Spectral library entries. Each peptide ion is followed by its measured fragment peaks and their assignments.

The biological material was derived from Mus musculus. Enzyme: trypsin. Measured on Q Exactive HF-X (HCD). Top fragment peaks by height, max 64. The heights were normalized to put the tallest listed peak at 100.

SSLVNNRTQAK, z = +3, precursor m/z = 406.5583
* 86.097	53 imm(L/I)
* 129.102	100 y1-H2O
* 147.077	51 a2
* 147.113	33 y1
* 171.149	41
* 173.129	26
* 185.165	26
* 201.124	20 y2-NH3
* 203.121	9
* 204.135	11
* 218.150	11 y2
* 244.166	8
* 274.187	10
* 303.206	5
* 359.202	5 y6^2+
* 364.246	5
* 397.236	4
* 397.728	4
* 398.744	4
* 416.225	21 y7^2+
* 465.760	44 y8^2+
* 471.295	16
* 522.302	29 y9^2+
* 565.817	14 y10^2+
* 571.322	9
* 599.277	7
* 600.366	4
* 600.861	4
* 627.391	5
* 664.885	3
* 696.415	3
* 699.338	4
* 713.371	5
* 714.427	17
* 717.399	5 y6
* 756.402	3
* 784.408	4
* 814.424	8 y7-NH3
* 826.451	3
* 827.442	3
* 831.445	25 y7
* 860.489	3
* 913.489	4 y8-NH3
* 930.513	7 y8
* 984.516	2
Assignment confidence: very strong

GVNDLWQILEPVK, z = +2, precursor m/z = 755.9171
* 110.072	26
* 120.081	66
* 129.102	91 a2
* 136.076	45
* 143.118	19
* 147.113	19 y1
* 201.123	11
* 202.082	11
* 228.134	16
* 230.077	13
* 290.117	8
* 293.669	14
* 300.054	11
* 341.219	9 y6-NH3^2+
* 343.163	10 internal-NDL
* 343.234	31 y3
* 348.693	11
* 371.091	11
* 401.148	17
* 454.263	10 y4-H2O
* 471.257	6
* 472.282	11 y4
* 489.280	11
* 499.148	14
* 500.218	14
* 569.309	6
* 585.367	9 y5
* 586.330	100
* 598.215	11
* 614.314	4
* 628.276	5
* 669.328	4
* 696.372	10
* 697.367	11
* 698.462	8
* 714.389	47
* 741.351	15
* 813.457	46
* 826.506	11 y7
* 839.342	7
* 840.442	6
* 902.484	4
* 903.482	4
* 926.547	17
* 977.534	4
* 997.569	4
* 1003.519	4
* 1012.579	24 y8
* 1029.500	5
* 1054.607	7
* 1055.580	3
* 1111.618	8
* 1125.657	5 y9
* 1131.592	3
* 1198.652	7
* 1240.687	4 y10
* 1327.687	5
* 1354.708	4
* 1355.743	3
* 1427.730	3
Assignment confidence: very strong